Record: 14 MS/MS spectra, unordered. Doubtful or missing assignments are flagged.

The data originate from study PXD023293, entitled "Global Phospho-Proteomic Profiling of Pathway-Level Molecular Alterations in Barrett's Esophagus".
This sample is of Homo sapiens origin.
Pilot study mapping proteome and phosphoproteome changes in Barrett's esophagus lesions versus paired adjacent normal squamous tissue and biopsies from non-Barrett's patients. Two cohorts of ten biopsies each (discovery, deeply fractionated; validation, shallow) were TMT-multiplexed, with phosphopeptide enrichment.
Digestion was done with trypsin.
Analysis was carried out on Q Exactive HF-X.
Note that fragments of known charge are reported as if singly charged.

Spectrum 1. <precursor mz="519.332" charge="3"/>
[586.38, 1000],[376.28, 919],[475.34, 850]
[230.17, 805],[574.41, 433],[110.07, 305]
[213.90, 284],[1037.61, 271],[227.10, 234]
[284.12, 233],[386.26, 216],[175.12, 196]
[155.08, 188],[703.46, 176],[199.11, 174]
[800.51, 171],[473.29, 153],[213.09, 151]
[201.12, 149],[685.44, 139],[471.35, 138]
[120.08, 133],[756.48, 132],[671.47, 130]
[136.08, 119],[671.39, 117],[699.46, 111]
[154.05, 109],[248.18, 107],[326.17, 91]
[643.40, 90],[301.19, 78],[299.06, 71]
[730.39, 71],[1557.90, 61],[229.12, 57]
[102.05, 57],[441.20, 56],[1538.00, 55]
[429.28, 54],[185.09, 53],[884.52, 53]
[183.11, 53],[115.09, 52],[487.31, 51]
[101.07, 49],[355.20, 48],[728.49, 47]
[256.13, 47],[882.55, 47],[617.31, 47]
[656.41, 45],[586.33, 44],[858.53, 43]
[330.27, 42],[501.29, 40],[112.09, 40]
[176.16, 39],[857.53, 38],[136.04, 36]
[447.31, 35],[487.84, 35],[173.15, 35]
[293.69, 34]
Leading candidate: LK[+229.1629]DIGPEVVK[+229.1629], 99%
PTMs: a TMT 6/10/11-plex tag on K2 and a TMT 6/10/11-plex tag on K10 | Measured neutral mass: 1554.974 Da
Ions assigned:
- 102.05: immonium E
- 155.08: int. GP
- 199.11: int. PE-CO
- 201.12: int. DI-CO
- 227.10: int. PE
- 229.12: int. DI
- 230.17: cleaved tag
- 284.12: int. GPE
- 293.69: b3^2
- 326.17: int. PEV
- 376.28: y1
- 471.35: b2
- 473.29: int. K[+229.1629]D
- 475.34: y2
- 574.41: y3
- 586.38: b3
- 643.40: int. K[+229.1629]DIG
- 671.47: a4
- 685.44: y4-H2O
- 699.46: b4
- 703.46: y4
- 728.49: a5
- 756.48: b5
- 800.51: y5
- 857.53: y6

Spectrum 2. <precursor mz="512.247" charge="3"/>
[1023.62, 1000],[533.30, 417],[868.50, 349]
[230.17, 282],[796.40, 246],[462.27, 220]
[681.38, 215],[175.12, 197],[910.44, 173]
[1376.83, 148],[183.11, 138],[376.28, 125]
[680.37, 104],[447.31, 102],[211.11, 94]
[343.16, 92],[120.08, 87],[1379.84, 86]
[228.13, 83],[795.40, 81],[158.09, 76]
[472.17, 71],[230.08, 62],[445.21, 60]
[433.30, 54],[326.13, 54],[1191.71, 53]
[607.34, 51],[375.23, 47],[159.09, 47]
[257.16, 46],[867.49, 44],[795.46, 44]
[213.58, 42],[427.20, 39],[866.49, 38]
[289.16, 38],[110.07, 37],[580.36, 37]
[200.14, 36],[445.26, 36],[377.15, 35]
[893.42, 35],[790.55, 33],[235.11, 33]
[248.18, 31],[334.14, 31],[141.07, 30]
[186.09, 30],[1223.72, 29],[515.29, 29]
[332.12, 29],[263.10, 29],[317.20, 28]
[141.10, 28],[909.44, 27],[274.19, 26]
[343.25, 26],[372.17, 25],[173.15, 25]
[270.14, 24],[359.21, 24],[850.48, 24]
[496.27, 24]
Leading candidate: NAWADNANAC[+57.0215]AK[+229.1629], 65% or another sequence or form, 35%
Measured neutral mass: 1533.719 Da
Ions assigned:
- 158.09: a2
- 159.09: immonium W
- 186.09: b2
- 230.17: cleaved tag
- 372.17: b3
- 376.28: y1
- 447.31: y2
- 607.34: y3

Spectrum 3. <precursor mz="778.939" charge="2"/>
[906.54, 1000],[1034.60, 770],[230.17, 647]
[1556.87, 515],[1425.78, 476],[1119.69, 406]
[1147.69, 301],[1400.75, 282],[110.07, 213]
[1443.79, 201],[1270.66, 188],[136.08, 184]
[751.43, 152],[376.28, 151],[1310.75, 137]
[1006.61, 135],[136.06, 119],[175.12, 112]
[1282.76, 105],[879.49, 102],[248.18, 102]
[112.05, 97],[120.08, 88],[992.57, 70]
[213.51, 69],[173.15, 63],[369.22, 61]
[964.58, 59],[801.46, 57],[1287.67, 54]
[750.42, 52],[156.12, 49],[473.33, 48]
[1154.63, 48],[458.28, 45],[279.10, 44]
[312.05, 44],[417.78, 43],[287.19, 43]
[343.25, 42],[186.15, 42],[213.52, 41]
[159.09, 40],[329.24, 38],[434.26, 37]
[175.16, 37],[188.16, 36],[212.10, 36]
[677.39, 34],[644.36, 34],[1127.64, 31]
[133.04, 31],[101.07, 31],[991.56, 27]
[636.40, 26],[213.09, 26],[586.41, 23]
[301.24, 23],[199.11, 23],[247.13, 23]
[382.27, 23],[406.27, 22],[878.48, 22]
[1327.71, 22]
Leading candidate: [+229.1629]-GFK[+229.1629]DQIYDI, 99%
PTMs: a TMT 6/10/11-plex tag on the N-terminus and a TMT 6/10/11-plex tag on K3 | Measured neutral mass: 1555.863 Da
Ions assigned:
- 101.07: immonium Q
- 120.08: immonium F
- 136.08: immonium Y
- 230.17: cleaved tag
- 247.13: y2
- 287.19: b1
- 406.27: a2
- 434.26: b2
- 906.54: b4
- 1006.61: a5
- 1034.60: b5
- 1119.69: a6
- 1147.69: b6
- 1282.76: a7
- 1310.75: b7
- 1425.78: b8
- 1556.87: precursor

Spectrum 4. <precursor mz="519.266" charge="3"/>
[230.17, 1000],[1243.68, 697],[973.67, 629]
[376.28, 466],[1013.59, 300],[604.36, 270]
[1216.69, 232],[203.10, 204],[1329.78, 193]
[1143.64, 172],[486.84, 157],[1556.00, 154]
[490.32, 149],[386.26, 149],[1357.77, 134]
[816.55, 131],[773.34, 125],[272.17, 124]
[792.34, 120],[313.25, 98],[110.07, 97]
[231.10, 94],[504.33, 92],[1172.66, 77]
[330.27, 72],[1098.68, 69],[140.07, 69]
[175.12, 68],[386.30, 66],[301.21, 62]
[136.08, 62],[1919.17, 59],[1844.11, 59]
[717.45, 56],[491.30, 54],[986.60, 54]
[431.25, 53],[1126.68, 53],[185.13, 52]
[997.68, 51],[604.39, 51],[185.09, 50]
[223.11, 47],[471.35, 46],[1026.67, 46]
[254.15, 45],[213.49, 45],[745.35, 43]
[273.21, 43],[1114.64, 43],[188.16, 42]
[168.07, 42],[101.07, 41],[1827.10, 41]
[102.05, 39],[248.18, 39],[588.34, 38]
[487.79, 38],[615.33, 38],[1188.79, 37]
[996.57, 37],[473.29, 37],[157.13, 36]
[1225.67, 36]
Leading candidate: [+229.1629]-SNMDDM[+15.9949]LQK[+229.1629], 45% or another sequence or form, 55%
Measured neutral mass: 1554.776 Da
Ions assigned:
- 101.07: immonium Q
- 230.17: cleaved tag
- 376.28: y1
- 431.25: b2
- 504.33: y2
- 792.34: b5

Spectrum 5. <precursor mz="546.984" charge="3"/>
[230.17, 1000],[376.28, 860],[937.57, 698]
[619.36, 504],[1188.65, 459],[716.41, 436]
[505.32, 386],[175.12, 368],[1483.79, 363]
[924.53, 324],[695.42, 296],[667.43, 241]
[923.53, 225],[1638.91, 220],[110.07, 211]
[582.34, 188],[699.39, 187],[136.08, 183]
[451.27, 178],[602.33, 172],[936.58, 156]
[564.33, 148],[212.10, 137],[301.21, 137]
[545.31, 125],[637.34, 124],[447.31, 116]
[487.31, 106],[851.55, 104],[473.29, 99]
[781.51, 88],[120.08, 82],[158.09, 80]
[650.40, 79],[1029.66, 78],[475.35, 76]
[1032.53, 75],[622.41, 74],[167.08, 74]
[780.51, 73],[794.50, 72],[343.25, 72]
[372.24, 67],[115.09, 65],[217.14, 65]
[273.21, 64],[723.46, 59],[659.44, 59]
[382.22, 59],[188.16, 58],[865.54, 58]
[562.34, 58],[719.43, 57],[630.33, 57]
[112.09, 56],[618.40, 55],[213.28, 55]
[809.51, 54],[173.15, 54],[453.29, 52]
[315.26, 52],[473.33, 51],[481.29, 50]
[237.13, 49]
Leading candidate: RPQVTLLDPNEK[+229.1629], 99%
PTMs: a TMT 6/10/11-plex tag on K12 | Measured neutral mass: 1637.930 Da
Ions assigned:
- 112.09: immonium R-NH3
- 230.17: cleaved tag
- 237.13: b2-NH3
- 376.28: y1
- 382.22: b3
- 453.29: a4
- 481.29: b4
- 487.31: y2-H2O
- 505.32: y2
- 564.33: b5-H2O
- 582.34: b5
- 602.33: y3-NH3
- 619.36: y3
- 667.43: a6
- 695.42: b6
- 699.39: y4-NH3
- 716.41: y4
- 923.53: b8

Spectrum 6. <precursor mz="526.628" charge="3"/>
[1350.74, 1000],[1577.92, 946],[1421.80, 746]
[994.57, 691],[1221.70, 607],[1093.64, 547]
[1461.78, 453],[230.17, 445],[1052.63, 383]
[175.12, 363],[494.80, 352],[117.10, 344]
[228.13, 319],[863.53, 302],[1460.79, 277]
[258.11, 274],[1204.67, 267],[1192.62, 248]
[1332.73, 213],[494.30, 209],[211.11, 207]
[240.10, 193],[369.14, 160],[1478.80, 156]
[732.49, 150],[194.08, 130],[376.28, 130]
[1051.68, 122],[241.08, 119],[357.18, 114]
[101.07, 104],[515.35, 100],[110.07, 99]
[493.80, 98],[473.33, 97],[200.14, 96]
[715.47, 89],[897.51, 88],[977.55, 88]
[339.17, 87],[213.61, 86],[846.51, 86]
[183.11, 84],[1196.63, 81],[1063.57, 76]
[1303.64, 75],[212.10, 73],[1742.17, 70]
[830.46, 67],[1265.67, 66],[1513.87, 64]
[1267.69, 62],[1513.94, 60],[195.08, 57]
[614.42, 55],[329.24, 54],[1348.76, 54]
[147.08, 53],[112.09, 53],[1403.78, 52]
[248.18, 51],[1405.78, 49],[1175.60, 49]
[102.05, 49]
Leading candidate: VQEQVMMTVK[+229.1629]R, 99%
PTMs: a TMT 6/10/11-plex tag on K10 | Measured neutral mass: 1576.862 Da
Ions assigned:
- 101.07: immonium Q
- 102.05: immonium E
- 112.09: immonium R-NH3
- 175.12: y1
- 200.14: a2
- 211.11: b2-NH3
- 228.13: b2
- 230.17: cleaved tag
- 240.10: int. QE-H2O
- 258.11: int. QE
- 339.17: b3-H2O
- 357.18: b3
- 515.35: y2-NH3
- 614.42: y3-NH3
- 715.47: y4-NH3
- 732.49: y4
- 846.51: y5-NH3
- 863.53: y5
- 977.55: y6-NH3
- 994.57: y6
- 1093.64: y7
- 1204.67: y8-NH3
- 1221.70: y8
- 1332.73: y9-H2O
- 1350.74: y9
- 1460.79: y10-H2O
- 1461.78: y10-NH3
- 1478.80: y10

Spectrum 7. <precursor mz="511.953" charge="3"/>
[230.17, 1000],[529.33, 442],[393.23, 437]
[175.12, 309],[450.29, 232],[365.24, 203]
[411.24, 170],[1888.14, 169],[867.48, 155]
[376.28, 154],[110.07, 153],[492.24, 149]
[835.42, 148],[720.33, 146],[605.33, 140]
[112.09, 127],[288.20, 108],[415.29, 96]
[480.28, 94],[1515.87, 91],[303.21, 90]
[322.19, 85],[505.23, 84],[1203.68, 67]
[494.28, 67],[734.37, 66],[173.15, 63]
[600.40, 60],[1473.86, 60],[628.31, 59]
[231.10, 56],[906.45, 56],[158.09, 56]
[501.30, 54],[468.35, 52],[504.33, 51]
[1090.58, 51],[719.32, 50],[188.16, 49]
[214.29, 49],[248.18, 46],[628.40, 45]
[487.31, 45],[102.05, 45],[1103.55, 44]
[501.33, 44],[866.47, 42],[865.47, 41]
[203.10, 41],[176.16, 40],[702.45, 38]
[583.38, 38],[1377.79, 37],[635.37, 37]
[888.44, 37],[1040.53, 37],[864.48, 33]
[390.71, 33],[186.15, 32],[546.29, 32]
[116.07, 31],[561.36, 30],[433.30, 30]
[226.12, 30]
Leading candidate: K[+229.1629]GNVATEISTER, 90% or [+229.1629]-KGNVATEISTER, 5%
PTMs: a TMT 6/10/11-plex tag on K1 | Measured neutral mass: 1532.837 Da
Ions assigned for the leading candidate:
- 102.05: immonium E
- 112.09: immonium R-NH3
- 158.09: y1-NH3
- 175.12: y1
- 230.17: cleaved tag
- 415.29: b2
- 492.24: y4
- 501.33: a3
- 529.33: b3
- 600.40: a4
- 605.33: y5
- 628.40: b4
- 734.37: y6
- 835.42: y7
- 888.44: y8-H2O
- 906.45: y8

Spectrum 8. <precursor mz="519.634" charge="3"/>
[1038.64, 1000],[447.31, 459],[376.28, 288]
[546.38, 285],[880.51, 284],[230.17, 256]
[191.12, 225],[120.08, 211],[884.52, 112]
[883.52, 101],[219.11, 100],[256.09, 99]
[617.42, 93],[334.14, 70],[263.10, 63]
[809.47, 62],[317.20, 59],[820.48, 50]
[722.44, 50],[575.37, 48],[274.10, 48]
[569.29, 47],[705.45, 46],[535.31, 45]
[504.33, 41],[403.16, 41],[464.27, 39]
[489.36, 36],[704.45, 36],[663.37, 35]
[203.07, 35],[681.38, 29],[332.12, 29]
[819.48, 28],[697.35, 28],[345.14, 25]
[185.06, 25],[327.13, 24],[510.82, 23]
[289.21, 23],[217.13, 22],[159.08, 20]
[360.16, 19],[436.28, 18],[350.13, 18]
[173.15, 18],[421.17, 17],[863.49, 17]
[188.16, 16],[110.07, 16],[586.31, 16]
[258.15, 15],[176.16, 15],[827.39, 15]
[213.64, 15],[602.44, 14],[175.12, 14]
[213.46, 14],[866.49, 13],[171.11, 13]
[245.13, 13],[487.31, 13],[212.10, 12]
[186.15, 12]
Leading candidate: [+229.1629]-SHDQEQLIK[+229.1629] via the M+1 peak, 85% or another sequence or form, 15%
PTMs: a TMT 6/10/11-plex tag on the N-terminus and a TMT 6/10/11-plex tag on K9 | Measured neutral mass: 1555.880 Da (M+1 peak)
Ions assigned:
- 110.07: immonium H
- 230.17: cleaved tag
- 289.21: a1
- 317.20: b1
- 376.28: y1
- 489.36: y2
- 569.29: b3
- 602.44: y3
- 697.35: b4

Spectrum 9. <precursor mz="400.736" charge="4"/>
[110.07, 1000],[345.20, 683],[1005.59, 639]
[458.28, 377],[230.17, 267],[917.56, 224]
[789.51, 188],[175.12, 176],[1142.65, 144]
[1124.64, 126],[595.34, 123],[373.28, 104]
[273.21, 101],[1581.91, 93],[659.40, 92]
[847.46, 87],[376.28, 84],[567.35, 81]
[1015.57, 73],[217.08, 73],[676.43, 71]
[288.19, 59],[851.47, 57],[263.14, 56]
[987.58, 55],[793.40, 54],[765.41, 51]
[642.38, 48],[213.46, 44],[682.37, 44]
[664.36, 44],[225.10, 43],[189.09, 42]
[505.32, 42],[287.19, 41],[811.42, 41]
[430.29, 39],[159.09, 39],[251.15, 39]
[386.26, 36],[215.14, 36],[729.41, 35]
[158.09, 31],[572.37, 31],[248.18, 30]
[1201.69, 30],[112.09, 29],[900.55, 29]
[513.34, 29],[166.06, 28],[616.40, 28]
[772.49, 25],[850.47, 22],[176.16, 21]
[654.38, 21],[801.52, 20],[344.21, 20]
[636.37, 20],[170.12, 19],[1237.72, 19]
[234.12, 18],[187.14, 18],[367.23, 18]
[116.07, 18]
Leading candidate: [+229.1629]-N[+0.9840]LHSEISGK[+229.1629]R, 98%
PTMs: a TMT 6/10/11-plex tag on the N-terminus, deamidation on N1 and a TMT 6/10/11-plex tag on K9 | Measured neutral mass: 1598.915 Da
Ions assigned:
- 110.07: immonium H
- 112.09: immonium R-NH3
- 158.09: y1-NH3
- 175.12: y1
- 189.09: int. SE-CO
- 217.08: int. SE
- 225.10: int. HS
- 230.17: cleaved tag
- 251.15: int. LH
- 345.20: b1
- 386.26: y5-H2O^2
- 430.29: a2
- 458.28: b2
- 567.35: a3
- 572.37: y3-NH3
- 595.34: b3
- 654.38: a4
- 659.40: y4-NH3
- 664.36: b4-H2O
- 676.43: y4
- 682.37: b4
- 772.49: y5-NH3
- 789.51: y5
- 793.40: b5-H2O
- 811.42: b5
- 900.55: y6-H2O
- 987.58: y7-H2O
- 1005.59: y7
- 1124.64: y8-H2O
- 1142.65: y8
- 1237.72: y9-H2O

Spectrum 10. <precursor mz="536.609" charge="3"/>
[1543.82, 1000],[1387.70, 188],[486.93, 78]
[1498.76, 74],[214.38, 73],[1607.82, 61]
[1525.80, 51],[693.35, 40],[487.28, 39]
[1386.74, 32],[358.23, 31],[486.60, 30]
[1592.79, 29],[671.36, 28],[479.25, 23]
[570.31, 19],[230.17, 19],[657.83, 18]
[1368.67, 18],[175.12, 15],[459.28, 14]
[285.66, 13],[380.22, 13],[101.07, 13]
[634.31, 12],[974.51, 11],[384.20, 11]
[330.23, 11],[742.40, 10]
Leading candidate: [+229.1629]-QEM[+15.9949]QSAGSQR[+28.0313]GR, 35% or another sequence or form, 65%
Measured neutral mass: 1606.805 Da
Ions assigned:
- 101.07: immonium Q
- 175.12: y1
- 230.17: cleaved tag
- 330.23: a1
- 358.23: b1
- 380.22: y7^2
- 459.28: a2
- 479.25: y9-NH3^2
- 487.28: b2
- 570.31: b3-CH4SO
- 634.31: b3
- 671.36: y6-NH3
- 742.40: y7-NH3
- 974.51: y9
- 1607.82: precursor

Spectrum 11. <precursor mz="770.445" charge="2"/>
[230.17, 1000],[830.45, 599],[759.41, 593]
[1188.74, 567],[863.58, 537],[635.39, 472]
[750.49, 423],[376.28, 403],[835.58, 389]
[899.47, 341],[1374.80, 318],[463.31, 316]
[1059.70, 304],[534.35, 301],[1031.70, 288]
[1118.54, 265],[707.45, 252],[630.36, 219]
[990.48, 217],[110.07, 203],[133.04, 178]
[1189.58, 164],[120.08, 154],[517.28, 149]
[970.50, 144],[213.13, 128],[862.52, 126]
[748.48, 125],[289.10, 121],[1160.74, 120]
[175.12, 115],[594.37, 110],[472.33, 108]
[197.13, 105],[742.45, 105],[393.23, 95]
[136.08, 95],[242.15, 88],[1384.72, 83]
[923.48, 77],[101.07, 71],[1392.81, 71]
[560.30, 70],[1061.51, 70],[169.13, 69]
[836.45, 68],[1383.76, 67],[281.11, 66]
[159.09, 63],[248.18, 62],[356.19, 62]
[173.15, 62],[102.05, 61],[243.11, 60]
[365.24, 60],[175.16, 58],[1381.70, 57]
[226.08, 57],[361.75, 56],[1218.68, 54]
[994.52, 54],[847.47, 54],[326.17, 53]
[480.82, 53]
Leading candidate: [+229.1629]-YK[+229.1629]IPVEADF, 99%
PTMs: a TMT 6/10/11-plex tag on the N-terminus and a TMT 6/10/11-plex tag on K2 | Measured neutral mass: 1538.875 Da
Ions assigned:
- 102.05: immonium E
- 120.08: immonium F
- 136.08: immonium Y
- 230.17: cleaved tag
- 281.11: y2
- 326.17: int. PVE
- 365.24: a1
- 393.23: b1
- 480.82: b4^2
- 750.49: b2
- 835.58: a3
- 863.58: b3
- 1031.70: a5
- 1059.70: b5
- 1160.74: a6
- 1188.74: b6
- 1374.80: b8

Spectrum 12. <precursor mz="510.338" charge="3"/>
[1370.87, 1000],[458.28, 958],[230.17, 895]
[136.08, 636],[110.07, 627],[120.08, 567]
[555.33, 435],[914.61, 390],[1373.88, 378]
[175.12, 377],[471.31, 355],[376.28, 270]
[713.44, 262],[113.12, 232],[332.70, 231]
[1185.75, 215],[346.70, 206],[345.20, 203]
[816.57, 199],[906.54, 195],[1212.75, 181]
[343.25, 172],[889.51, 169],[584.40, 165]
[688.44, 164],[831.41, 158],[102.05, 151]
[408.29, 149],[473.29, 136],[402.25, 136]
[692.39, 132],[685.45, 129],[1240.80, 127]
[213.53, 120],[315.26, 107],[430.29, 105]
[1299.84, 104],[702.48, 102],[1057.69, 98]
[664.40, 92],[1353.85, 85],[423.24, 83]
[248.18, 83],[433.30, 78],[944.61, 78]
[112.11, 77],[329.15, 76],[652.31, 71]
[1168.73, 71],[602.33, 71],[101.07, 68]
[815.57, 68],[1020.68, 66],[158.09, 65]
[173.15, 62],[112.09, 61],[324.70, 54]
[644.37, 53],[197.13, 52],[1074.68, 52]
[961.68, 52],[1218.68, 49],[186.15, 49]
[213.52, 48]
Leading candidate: [+229.1629]-LQIEIGK[+229.1629]LR via the M+1 peak, 99%
PTMs: a TMT 6/10/11-plex tag on the N-terminus and a TMT 6/10/11-plex tag on K7 | Measured neutral mass: 1527.992 Da (M+1 peak)
Ions assigned:
- 101.07: immonium Q
- 102.05: immonium E
- 112.09: immonium R-NH3
- 158.09: y1-NH3
- 175.12: y1
- 230.17: cleaved tag
- 315.26: a1
- 343.25: b1
- 408.29: y5^2
- 471.31: b2
- 584.40: b3
- 685.45: y4-NH3
- 702.48: y4
- 713.44: b4
- 815.57: y5
- 816.57: y5 isotope
- 944.61: y6
- 1057.69: y7
- 1168.73: y8-NH3
- 1185.75: y8
- 1240.80: b7

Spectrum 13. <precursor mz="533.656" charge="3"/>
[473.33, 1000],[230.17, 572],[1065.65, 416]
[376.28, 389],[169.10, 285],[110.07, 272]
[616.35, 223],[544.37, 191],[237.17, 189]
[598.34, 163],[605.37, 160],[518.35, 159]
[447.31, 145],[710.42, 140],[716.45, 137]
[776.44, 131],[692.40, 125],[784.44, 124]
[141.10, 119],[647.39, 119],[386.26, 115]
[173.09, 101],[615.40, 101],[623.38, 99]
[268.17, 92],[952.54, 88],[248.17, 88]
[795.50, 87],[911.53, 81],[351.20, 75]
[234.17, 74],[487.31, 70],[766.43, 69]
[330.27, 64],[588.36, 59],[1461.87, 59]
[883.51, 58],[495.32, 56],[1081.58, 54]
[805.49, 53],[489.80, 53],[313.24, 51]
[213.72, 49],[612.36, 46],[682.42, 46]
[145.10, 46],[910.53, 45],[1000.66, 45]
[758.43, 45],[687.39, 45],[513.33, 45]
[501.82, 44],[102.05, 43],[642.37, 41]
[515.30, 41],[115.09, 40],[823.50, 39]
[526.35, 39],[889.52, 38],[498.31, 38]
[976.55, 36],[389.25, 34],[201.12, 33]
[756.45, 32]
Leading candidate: EEK[+229.1629]PAVTAAPK[+229.1629], 99%
PTMs: a TMT 6/10/11-plex tag on K3 and a TMT 6/10/11-plex tag on K11 | Measured neutral mass: 1597.946 Da
Ions assigned:
- 102.05: a1
- 230.17: cleaved tag
- 237.17: y2^2
- 268.17: int. PAV
- 376.28: y1
- 473.33: y2
- 526.35: y3-H2O
- 544.37: y3
- 588.36: a3
- 598.34: b3-H2O
- 615.40: y4
- 616.35: b3
- 716.45: y5
- 756.45: a5
- 766.43: b5-H2O
- 784.44: b5
- 883.51: b6

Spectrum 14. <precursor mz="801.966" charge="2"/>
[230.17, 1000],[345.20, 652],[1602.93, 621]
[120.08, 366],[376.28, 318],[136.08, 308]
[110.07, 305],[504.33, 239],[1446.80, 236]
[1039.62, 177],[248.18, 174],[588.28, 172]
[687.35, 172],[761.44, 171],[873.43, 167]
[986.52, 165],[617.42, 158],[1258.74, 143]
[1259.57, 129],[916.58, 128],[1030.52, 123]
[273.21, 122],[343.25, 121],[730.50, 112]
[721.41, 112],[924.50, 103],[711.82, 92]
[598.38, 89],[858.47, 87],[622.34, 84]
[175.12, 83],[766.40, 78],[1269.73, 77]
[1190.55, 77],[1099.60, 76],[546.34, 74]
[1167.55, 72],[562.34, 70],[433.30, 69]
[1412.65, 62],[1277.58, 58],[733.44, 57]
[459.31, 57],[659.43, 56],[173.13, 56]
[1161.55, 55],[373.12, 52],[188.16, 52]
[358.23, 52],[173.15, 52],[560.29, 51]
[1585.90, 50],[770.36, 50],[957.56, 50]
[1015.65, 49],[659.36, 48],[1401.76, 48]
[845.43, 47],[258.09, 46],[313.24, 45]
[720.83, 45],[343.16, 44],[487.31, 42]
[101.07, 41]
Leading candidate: [+229.1629]-N[+0.9840]NEVWLIQK[+229.1629], 99%
PTMs: a TMT 6/10/11-plex tag on the N-terminus, deamidation on N1 and a TMT 6/10/11-plex tag on K9 | Measured neutral mass: 1601.917 Da
Ions assigned:
- 101.07: immonium Q
- 230.17: cleaved tag
- 343.16: int. NEV
- 345.20: b1
- 376.28: y1
- 487.31: y2-NH3
- 504.33: y2
- 560.29: a3
- 588.28: b3
- 617.42: y3
- 659.36: a4
- 687.35: b4
- 730.50: y4
- 845.43: a5
- 873.43: b5
- 916.58: y5
- 986.52: b6
- 1015.65: y6
- 1099.60: b7
- 1258.74: y8
- 1602.93: precursor